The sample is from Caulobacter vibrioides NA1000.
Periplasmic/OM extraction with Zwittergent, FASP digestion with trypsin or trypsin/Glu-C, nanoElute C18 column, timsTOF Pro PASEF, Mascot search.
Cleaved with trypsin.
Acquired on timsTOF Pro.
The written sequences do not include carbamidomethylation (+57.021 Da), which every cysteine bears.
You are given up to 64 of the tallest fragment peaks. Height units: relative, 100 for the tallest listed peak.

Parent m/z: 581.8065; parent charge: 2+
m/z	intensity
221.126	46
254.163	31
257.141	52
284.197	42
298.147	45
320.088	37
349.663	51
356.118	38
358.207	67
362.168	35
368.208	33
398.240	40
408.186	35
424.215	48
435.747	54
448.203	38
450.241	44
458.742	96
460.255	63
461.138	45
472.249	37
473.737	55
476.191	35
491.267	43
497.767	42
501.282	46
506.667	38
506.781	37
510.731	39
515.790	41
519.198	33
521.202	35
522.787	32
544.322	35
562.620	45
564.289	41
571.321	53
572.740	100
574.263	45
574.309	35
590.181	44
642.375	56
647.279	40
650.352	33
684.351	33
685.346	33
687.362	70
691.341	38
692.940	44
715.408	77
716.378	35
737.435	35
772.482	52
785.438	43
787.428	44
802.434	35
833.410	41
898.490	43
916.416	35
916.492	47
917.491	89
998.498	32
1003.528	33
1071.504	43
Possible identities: unknown
Observed mass: 1161.598 Da